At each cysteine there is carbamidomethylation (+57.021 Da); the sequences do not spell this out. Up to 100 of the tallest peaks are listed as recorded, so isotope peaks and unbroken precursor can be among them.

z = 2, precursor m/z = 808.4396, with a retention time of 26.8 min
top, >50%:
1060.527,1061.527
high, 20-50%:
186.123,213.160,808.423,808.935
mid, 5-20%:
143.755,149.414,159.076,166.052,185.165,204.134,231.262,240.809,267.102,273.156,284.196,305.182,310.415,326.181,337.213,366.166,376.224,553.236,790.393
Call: VLASGKPAESSAAAATGK (prob. 90%)
Mods: none | Elemental formula: C68H118N20O25 | Monoisotopic mass: 1614.8577 Da | Mass error: +4.3 ppm | Explained intensity: 62% | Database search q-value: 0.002 | From protein: NADH dehydrogenase [ubiquinone] 1 alpha subcomplex subunit 7 (NDUFA7, A0A6J2CF68) | Organism: Zalophus californianus | Residues whose order the peaks leave open: V1-L2, S4-K6, P7-A15, G17-K18
Interpreted peaks: internal-AS 159.08; a2 185.17; y2-H2O 186.12; y2 204.13; b2 213.16; internal-SGK 273.16; b3 284.20; y3 305.18; y12 1060.53; y12 isotope 1061.53

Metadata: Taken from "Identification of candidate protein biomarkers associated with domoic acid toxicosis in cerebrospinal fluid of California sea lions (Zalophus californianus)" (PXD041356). The sample derives from Zalophus californianus. Sample conditions: material: cerebrospinal fluid; setting: stranded animals in rehabilitation, collected post-mortem. The protease here was trypsin. The instrument used was Orbitrap Fusion Lumos.